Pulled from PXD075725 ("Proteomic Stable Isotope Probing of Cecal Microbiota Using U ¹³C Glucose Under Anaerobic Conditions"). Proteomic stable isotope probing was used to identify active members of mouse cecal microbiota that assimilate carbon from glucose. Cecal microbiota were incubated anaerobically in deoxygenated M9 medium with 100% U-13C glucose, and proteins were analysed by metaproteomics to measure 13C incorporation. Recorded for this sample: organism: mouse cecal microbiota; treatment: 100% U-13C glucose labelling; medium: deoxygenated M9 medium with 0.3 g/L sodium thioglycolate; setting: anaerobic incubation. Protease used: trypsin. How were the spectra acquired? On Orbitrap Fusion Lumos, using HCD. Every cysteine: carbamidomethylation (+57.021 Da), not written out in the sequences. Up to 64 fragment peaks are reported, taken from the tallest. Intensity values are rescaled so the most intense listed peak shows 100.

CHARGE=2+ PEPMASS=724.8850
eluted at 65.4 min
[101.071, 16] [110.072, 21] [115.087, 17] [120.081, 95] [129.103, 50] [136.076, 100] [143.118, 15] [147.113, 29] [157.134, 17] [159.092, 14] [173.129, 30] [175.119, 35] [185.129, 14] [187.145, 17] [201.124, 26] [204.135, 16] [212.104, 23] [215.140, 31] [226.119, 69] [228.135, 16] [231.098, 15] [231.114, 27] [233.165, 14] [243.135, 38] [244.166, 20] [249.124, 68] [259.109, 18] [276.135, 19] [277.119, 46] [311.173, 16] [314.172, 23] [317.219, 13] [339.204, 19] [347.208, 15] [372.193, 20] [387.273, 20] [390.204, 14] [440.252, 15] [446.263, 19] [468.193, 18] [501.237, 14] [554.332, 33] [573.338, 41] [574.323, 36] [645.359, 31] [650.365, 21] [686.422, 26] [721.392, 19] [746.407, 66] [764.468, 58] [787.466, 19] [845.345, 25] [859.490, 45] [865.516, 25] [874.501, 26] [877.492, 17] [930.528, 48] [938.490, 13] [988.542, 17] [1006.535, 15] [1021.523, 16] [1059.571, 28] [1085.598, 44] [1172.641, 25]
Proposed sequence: EFLEALTAGAGLEK (secure, 99%)
Explained intensity: 36% | Bonds covered: 9 of 13 | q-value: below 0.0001
Fragment annotation:
147.113  y1
446.263  y4
574.323  y6
645.359  y7
746.407  y8
859.490  y9
930.528  y10
1059.571  y11
277.119  b2
390.204  b3
129.103  y1-H2O
259.109  b2-H2O
372.193  b3-H2O
501.237  b4-H2O
249.124  a2
314.172  int. LEA
120.081  immonium F